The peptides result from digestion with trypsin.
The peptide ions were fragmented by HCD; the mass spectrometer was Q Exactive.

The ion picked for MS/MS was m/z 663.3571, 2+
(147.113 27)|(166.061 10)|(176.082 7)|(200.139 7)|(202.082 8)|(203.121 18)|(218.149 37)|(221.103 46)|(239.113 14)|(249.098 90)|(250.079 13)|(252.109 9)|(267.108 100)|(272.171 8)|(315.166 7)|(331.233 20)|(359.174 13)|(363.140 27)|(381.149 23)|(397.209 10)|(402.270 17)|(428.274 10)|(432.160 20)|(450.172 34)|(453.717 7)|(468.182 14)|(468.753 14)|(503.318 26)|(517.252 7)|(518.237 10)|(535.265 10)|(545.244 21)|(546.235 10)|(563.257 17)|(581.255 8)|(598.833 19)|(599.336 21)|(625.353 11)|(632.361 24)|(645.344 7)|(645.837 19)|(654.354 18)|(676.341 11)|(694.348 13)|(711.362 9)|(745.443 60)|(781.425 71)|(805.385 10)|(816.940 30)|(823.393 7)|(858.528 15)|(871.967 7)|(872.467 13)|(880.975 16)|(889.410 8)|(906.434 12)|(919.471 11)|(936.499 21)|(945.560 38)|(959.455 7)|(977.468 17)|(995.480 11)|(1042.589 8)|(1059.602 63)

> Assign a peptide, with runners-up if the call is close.
  EHNSILETALAK (99%)

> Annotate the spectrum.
{"267.108": "b2", "249.098": "b2-H2O", "1059.602": "y10", "745.443": "y7", "945.560": "y9", "218.149": "y2", "450.172": "b4-H2O", "147.113": "y1", "363.140": "b3-H2O", "503.318": "y5", "632.361": "y6", "381.149": "b3", "599.336": "y11²⁺ isotope", "331.233": "y3", "598.833": "y11²⁺", "654.354": "precursor-H2O²⁺", "563.257": "b5-H2O", "977.468": "b9-H2O", "402.270": "y4", "858.528": "y8", "468.182": "b4", "239.113": "a2", "694.348": "b6", "906.434": "b8-H2O", "676.341": "b6-H2O", "995.480": "b9", "805.385": "b7-H2O", "252.109": "internal HN", "202.082": "internal NS", "315.166": "internal NSI", "453.717": "b8-H2O²⁺", "823.393": "b7", "200.139": "y2-H2O"}

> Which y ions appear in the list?
y1, y2, y3, y4, y5, y6, y7, y8, y9, y10 and y11.